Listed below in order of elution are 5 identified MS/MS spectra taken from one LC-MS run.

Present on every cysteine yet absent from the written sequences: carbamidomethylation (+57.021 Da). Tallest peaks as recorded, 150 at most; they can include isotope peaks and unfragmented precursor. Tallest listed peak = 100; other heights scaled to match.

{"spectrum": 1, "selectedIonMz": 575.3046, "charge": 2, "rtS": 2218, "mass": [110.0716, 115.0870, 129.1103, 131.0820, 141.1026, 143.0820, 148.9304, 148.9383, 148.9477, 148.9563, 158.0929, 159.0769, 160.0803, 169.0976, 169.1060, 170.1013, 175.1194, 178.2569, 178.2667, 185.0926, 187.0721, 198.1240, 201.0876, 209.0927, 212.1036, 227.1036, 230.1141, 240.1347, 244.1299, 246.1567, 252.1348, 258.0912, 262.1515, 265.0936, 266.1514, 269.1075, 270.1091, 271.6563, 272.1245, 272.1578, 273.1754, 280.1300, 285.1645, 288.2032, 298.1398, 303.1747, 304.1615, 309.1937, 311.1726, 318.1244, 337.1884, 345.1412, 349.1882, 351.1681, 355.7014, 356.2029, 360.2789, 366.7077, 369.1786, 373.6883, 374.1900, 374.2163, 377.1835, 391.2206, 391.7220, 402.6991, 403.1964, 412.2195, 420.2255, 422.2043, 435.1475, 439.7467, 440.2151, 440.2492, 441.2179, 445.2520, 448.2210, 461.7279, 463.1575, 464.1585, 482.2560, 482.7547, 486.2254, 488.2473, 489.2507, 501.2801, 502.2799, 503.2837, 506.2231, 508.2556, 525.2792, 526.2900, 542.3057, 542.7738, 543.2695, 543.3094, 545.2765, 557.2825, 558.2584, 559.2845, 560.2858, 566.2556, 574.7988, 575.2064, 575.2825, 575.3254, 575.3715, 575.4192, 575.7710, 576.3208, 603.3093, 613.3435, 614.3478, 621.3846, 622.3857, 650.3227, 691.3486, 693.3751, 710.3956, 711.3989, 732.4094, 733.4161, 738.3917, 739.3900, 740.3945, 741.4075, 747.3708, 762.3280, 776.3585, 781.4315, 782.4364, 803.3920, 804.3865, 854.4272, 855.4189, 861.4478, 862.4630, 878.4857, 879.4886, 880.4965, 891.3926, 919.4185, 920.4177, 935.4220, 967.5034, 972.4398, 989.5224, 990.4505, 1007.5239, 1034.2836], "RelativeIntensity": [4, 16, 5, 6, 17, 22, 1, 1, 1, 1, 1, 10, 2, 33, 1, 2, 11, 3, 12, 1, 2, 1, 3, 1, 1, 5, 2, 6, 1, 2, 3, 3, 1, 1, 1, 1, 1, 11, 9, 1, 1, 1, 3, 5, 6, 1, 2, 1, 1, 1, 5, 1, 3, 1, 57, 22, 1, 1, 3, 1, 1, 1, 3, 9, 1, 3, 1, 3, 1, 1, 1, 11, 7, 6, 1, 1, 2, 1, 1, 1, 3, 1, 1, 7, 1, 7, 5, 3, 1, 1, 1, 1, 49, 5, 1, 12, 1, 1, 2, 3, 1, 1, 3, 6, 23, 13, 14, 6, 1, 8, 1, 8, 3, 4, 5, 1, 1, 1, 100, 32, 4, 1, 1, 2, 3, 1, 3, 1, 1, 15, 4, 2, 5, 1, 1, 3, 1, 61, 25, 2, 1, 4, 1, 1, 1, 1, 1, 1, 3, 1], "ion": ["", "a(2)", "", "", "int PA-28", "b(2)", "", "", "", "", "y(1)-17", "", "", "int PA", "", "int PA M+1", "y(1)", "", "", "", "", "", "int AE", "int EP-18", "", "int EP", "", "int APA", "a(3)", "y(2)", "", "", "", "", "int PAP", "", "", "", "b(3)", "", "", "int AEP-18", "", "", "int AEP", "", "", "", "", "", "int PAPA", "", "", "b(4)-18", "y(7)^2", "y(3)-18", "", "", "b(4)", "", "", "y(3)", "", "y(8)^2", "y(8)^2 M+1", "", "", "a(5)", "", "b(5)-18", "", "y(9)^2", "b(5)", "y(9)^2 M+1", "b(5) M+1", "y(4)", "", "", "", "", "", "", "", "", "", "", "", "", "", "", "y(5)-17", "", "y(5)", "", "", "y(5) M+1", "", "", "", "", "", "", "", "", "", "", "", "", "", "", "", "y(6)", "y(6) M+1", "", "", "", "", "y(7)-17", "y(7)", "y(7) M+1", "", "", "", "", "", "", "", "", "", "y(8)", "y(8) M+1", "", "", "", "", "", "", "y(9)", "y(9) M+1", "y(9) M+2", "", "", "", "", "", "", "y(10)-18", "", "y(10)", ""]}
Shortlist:
* AAEPAPAPAQAR	0.99
Bond coverage: 10 of 11; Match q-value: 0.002; Protein: Translation initiation factor IF-2 (infB, Q2KDZ5); Location: 71-82; Neutral mass: 1148.595 Da

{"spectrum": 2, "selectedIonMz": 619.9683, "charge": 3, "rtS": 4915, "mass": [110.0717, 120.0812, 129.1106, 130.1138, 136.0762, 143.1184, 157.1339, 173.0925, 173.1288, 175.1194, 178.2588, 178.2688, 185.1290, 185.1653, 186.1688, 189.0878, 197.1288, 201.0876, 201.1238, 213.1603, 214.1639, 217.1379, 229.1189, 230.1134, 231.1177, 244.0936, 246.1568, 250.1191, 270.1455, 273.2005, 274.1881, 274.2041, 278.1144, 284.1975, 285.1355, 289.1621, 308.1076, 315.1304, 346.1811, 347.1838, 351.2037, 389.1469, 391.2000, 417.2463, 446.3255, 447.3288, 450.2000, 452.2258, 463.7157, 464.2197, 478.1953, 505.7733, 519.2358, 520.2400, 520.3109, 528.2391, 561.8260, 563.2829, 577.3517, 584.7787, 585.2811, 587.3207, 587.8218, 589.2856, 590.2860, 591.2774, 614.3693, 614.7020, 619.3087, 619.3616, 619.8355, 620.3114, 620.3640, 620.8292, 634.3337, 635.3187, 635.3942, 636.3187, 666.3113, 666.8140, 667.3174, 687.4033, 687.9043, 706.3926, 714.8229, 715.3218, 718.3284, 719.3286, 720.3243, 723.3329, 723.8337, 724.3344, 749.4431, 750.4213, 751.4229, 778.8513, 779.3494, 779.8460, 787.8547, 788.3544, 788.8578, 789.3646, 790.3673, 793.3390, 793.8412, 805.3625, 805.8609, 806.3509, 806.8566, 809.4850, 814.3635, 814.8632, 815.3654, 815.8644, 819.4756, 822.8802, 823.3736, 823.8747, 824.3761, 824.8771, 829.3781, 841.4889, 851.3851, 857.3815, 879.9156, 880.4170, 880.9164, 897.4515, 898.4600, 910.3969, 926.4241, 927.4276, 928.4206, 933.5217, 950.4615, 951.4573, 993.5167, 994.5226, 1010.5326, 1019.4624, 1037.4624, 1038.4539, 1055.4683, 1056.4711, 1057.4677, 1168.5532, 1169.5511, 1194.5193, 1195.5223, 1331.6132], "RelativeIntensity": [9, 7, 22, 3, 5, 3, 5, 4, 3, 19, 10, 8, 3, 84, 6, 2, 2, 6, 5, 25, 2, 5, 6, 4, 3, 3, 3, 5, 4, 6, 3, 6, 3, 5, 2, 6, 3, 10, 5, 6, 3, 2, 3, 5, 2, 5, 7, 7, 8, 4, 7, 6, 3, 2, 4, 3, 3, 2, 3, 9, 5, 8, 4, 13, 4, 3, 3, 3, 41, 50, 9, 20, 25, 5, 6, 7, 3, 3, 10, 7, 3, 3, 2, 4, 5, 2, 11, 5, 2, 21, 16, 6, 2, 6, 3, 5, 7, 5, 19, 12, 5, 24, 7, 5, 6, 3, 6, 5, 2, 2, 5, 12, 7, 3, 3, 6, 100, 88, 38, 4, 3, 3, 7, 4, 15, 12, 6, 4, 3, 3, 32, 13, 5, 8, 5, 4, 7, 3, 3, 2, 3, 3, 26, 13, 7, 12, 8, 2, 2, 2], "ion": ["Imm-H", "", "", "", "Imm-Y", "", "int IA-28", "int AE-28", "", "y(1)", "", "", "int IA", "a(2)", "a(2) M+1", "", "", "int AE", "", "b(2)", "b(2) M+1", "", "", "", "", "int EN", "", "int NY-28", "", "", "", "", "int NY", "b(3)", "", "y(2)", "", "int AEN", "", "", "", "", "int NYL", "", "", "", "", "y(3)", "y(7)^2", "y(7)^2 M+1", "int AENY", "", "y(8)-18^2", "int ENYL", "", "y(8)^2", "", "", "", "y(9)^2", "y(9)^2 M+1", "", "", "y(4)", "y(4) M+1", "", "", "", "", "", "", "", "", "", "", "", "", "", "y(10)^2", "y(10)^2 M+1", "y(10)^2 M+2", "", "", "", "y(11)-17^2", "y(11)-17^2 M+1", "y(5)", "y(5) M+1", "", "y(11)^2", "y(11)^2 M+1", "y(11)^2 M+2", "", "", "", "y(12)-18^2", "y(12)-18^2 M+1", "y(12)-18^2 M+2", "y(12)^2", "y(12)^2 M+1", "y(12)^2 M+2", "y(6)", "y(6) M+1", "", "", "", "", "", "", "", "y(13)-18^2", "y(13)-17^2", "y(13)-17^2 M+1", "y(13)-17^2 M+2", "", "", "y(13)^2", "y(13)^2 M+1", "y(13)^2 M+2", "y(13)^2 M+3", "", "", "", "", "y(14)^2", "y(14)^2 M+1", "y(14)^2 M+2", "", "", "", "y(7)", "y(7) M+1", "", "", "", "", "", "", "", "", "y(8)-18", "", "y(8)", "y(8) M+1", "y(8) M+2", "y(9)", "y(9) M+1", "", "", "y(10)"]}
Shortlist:
* VIAENYLQ(+0.98)HAEHYNR	0.99
Bond coverage: 14 of 14; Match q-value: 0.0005; Protein: Hypothetical conserved protein (RHE_CH03754, Q2K3T3); Location: 76-90; Neutral mass: 1856.883 Da

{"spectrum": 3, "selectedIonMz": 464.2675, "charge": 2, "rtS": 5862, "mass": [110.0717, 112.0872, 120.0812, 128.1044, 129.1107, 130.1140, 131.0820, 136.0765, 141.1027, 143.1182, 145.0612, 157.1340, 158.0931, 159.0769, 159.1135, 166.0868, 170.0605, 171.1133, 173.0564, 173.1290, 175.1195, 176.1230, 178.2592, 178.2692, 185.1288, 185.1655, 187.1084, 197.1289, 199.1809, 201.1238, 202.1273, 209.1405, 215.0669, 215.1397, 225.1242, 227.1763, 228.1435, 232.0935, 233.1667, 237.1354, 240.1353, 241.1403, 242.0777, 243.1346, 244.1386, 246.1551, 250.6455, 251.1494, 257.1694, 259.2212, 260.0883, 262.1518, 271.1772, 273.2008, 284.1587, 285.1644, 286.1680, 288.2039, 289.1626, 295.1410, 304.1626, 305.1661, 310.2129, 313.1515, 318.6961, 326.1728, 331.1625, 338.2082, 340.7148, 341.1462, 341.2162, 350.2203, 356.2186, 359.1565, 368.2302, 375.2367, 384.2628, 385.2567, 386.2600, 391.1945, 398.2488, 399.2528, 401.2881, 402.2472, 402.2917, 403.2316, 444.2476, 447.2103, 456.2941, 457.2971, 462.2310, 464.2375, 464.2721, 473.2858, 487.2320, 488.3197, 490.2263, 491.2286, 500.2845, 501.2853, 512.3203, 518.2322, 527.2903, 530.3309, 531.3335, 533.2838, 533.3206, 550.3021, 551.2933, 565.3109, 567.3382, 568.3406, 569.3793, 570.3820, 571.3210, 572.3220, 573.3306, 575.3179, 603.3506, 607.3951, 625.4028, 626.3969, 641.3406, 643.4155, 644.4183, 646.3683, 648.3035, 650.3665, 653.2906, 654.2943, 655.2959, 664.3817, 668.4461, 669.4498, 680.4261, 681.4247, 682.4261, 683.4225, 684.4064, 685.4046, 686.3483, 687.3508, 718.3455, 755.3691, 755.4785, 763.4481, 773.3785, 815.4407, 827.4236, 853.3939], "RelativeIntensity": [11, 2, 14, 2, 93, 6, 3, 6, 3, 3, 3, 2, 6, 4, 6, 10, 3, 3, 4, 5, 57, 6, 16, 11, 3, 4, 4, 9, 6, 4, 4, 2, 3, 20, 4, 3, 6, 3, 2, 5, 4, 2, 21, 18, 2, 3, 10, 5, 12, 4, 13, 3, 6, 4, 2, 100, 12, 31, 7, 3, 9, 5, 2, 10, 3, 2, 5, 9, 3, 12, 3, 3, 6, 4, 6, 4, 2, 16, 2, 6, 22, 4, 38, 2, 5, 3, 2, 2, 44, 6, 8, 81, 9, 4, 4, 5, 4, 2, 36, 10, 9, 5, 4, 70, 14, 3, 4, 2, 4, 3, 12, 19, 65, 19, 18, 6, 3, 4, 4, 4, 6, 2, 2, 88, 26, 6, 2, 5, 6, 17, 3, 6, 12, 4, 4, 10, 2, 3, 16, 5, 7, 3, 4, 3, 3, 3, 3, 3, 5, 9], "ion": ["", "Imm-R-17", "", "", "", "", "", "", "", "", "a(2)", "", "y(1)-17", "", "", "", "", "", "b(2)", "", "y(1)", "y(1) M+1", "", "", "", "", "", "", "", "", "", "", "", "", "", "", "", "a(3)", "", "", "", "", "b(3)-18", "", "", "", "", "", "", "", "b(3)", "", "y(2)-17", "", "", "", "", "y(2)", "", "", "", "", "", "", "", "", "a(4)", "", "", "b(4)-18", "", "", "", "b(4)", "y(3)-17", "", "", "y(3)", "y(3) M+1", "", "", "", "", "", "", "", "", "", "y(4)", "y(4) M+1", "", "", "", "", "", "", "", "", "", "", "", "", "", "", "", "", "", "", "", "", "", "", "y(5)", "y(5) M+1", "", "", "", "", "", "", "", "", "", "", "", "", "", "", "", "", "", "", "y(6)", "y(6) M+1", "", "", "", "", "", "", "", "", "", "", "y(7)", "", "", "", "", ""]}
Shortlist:
* N(+0.98)GSVIAPLR	0.99
Bond coverage: 7 of 8; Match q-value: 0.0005; Protein: Cell division protein FtsQ (ftsQ, Q2K6C6); Location: 183-191; Neutral mass: 926.520 Da

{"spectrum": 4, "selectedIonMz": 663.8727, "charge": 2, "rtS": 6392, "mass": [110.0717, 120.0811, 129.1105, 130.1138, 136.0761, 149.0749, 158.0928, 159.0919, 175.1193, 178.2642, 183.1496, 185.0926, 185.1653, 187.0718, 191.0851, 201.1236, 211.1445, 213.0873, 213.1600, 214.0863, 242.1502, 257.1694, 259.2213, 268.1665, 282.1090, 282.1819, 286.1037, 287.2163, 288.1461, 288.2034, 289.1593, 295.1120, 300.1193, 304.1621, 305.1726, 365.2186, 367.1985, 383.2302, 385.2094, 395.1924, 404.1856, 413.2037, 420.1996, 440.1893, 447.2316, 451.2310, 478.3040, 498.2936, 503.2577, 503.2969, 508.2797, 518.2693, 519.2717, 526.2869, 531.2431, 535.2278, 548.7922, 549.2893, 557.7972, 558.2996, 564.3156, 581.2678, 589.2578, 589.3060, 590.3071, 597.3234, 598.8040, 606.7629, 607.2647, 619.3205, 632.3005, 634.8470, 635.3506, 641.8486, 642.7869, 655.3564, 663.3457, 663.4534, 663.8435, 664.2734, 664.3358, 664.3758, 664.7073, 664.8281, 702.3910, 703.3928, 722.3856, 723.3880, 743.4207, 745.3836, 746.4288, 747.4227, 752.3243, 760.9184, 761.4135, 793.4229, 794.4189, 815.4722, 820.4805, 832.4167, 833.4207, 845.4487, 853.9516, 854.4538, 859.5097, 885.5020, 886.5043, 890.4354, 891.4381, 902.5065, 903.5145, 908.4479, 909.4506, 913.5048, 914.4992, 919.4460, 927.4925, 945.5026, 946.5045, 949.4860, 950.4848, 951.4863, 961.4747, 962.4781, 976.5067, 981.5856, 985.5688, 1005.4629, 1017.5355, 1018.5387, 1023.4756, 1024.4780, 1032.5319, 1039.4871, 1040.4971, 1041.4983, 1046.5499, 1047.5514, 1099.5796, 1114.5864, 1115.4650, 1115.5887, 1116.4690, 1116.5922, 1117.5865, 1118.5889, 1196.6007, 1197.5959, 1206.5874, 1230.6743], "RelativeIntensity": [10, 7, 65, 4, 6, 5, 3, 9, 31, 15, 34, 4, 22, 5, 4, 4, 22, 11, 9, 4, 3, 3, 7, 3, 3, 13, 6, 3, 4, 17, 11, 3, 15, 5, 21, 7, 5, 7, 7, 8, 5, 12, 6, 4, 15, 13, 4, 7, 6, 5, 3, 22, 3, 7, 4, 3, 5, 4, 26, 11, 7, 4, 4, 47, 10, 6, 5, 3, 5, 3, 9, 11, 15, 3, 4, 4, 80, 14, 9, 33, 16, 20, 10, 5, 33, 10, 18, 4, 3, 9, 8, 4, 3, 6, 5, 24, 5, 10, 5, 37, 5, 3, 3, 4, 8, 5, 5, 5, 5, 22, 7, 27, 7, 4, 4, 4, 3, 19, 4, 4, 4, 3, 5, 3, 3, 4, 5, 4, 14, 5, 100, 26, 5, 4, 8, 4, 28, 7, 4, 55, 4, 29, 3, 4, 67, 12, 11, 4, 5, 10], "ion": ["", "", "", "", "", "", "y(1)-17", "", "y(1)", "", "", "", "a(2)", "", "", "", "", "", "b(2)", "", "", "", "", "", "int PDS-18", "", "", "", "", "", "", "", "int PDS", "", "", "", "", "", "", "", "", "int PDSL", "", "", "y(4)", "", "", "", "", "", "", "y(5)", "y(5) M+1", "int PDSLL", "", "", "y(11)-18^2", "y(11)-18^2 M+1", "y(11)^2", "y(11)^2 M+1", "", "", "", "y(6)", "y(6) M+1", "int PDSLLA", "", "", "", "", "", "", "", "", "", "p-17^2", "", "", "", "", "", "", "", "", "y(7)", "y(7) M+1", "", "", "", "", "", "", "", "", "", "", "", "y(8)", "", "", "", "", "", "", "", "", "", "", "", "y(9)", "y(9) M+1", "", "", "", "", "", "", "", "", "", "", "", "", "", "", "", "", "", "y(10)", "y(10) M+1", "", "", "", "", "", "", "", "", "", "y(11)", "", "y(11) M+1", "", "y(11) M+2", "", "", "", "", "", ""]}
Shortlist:
* IVPDSLLAAGNTR	0.99
Bond coverage: 9 of 12; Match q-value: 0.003; Protein: Probable phosphoglycolate phosphatase protein (RHE_CH00845, Q2KBY0); Location: 60-72; Neutral mass: 1325.731 Da

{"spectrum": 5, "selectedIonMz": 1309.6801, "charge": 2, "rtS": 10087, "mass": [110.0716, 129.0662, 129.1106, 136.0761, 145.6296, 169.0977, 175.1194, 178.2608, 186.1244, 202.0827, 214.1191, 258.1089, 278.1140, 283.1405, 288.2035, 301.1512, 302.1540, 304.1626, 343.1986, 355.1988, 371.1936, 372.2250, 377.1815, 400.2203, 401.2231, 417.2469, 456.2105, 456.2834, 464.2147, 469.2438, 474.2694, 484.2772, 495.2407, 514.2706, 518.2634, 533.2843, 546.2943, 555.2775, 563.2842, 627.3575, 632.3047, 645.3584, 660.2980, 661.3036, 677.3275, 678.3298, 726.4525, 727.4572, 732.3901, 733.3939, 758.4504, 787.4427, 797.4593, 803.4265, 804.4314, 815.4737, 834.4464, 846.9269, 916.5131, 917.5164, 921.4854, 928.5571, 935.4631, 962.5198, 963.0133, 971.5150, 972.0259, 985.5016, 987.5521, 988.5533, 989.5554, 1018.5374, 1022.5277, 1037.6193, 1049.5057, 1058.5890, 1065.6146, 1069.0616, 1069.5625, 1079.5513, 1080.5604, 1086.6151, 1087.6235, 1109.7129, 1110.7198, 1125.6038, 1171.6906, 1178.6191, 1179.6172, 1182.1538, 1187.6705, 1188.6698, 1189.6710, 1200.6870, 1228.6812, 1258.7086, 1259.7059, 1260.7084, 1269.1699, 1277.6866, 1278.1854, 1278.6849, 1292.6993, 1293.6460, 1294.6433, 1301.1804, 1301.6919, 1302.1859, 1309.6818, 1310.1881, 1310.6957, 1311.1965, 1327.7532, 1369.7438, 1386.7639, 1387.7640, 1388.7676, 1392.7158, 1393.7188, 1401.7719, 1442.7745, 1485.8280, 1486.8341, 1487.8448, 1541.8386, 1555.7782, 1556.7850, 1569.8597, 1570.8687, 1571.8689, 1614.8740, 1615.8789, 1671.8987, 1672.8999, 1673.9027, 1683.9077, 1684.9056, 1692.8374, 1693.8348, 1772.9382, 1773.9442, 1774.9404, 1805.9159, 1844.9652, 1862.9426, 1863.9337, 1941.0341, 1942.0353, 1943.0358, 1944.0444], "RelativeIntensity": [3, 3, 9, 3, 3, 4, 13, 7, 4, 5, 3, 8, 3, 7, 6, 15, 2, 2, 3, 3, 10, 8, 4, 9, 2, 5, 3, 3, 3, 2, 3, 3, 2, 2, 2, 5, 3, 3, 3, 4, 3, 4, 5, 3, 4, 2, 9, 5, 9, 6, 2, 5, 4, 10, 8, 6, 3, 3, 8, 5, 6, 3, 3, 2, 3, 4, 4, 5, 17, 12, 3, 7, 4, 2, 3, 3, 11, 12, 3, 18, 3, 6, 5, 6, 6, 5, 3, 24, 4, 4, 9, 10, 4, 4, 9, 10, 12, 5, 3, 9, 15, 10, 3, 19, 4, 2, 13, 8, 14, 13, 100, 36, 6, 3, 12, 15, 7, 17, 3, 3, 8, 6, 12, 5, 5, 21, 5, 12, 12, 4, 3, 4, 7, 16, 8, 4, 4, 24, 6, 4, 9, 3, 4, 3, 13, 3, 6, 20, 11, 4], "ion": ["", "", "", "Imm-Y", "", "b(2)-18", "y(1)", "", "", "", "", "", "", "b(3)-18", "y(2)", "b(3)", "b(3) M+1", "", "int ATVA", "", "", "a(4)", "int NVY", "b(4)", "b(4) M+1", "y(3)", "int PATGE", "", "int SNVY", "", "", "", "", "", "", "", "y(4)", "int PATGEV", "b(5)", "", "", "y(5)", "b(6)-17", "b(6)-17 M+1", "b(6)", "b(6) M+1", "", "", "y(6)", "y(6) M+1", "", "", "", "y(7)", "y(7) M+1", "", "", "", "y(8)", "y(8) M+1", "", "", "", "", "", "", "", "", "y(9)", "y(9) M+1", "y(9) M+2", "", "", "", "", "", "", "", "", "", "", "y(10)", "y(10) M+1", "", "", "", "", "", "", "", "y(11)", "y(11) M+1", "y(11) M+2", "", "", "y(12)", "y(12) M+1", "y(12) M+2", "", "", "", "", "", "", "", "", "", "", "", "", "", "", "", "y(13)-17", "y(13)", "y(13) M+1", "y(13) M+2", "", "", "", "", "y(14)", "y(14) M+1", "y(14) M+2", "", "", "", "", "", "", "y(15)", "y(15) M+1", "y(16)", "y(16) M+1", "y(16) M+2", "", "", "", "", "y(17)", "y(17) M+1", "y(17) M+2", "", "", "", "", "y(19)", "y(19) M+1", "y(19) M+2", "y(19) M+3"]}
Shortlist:
* VSNVYNPATGEVQATVALASVEELR with an M+1 precursor	0.99
Bond coverage: 21 of 24; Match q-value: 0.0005; Protein: methylmalonate-semialdehyde dehydrogenase (CoA acylating) (iolA, Q2KC91); Location: 20-44; Neutral mass: 2617.346 Da (M+1 peak)

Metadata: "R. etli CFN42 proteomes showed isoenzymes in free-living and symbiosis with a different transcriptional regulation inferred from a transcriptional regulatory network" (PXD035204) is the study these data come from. The analysed material came from Rhizobium etli CFN 42. Comparative proteomics of Rhizobium etli CFN42 grown free-living for 6 h in ammonium-succinate minimal medium versus bacteroids isolated from Phaseolus vulgaris nodules at 18 days post-inoculation. Protein profiles were used to identify condition-specific isoenzymes and to infer transcriptional regulatory networks for each state. Digestion was done with trypsin. Acquisition details: instrument LTQ, fragmentation HCD.